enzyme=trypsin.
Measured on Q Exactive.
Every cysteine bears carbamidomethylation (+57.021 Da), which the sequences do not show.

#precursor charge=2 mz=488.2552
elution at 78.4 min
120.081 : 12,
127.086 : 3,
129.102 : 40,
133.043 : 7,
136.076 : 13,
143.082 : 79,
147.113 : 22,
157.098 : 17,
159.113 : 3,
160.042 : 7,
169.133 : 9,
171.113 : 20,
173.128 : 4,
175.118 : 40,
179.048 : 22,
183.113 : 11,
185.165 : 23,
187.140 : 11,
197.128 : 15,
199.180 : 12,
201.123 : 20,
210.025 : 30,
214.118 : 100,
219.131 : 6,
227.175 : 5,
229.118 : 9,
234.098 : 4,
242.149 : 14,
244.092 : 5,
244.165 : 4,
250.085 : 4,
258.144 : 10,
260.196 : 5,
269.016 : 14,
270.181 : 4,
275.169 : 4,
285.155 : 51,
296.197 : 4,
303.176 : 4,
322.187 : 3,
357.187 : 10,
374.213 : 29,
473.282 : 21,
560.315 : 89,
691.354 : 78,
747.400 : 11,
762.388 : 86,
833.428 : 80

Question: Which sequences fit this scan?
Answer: [Carbamyl]-VAAMSVAQR
Confidence: fairly confident

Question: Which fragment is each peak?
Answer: 143.082 b1, 171.113 int. VA, 175.118 y1, 214.118 b2, 258.144 int. SVA, 285.155 b3, 303.176 y2, 357.187 y3-17, 374.213 y3, 473.282 y4, 560.315 y5, 691.354 y6, 762.388 y7, 833.428 y8